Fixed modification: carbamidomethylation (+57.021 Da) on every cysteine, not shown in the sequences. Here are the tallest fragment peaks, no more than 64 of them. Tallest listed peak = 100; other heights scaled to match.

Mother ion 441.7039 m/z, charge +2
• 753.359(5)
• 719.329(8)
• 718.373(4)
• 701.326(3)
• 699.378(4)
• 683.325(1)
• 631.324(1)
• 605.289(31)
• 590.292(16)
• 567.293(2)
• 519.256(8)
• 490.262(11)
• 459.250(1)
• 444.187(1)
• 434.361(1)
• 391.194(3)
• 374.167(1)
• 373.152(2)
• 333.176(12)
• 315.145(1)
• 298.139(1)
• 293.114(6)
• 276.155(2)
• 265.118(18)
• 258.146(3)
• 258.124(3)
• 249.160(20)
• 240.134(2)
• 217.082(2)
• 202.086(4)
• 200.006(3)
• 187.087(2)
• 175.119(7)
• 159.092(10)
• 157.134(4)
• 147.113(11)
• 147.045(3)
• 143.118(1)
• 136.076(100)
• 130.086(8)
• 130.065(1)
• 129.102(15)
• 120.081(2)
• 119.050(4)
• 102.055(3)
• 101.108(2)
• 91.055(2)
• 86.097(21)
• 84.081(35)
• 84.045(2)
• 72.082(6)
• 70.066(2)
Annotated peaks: 84.045 [E-H2O immonium]; 84.081 [K-NH3 immonium]; 101.108 [K immonium]; 102.055 [E immonium]; 129.102 [y1-H2O+]; 130.086 [y1-NH3+]; 136.076 [Y immonium]; 147.113 [y1+]; 159.092 [W immonium]; 258.124 [int AW]; 258.146 [y2-H2O+]; 265.118 [a2+]; 276.155 [y2+]; 293.114 [b2+]; 315.145 [int AWG]; 333.176 [y3+]; 373.152 [int WGE]; 444.187 [int EAWG]; 519.256 [y4+]; 590.292 [y5+]; 701.326 [y6-H2O+]; 719.329 [y6+]
Likeliest peptide: YEAWGEK
How sure: 0.99
Modified residues: none

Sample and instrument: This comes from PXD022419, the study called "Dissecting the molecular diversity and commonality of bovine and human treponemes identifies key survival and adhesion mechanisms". Recorded for this sample: organism: Treponema phagedenis; material: cell pellet. Proteolytic enzyme: trypsin. The mass spectrometer was Q Exactive.